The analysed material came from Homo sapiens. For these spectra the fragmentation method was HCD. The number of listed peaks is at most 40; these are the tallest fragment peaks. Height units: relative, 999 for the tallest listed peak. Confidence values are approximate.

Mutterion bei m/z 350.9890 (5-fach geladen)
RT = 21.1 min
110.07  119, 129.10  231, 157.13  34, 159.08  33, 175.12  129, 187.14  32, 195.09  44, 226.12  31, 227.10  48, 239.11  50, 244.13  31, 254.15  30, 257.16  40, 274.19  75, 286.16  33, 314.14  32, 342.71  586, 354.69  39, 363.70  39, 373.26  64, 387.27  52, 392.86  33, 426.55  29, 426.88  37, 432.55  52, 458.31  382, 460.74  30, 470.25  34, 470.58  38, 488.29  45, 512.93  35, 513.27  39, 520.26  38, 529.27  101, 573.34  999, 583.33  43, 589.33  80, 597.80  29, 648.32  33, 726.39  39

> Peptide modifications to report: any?
No modifications to list.

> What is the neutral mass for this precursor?
That works out to 1749.909 Da: (m/z − 1.00728) × 5.

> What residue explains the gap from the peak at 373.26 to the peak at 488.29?
gap=115.03; residue=aspartate (D); residue mass=115.03

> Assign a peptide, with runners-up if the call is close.
LTGAITHHGHHTDVVR - 99%

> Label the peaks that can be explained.
110.07 imm. H, 175.12 y1, 187.14 a2, 254.15 b3-H2O, 257.16 y2-NH3, 274.19 y2, 354.69 y6-H2O++, 363.70 y6++, 373.26 y3, 432.55 y11+++, 460.74 y8++, 470.25 y12+++, 470.58 y12+++ 13C, 488.29 y4, 512.93 y14+++, 513.27 b10++, 520.26 y9-H2O++, 529.27 y9++, 589.33 y5, 597.80 y10++, 648.32 y11++, 726.39 y6

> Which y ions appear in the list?
y1, y2, y3, y4, y5, y6, y8, y9, y10, y11, y12 and y14.

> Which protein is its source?
Armadillo repeat-containing protein 6 (ARMC6, Q6NXE6), residues 225 to 240.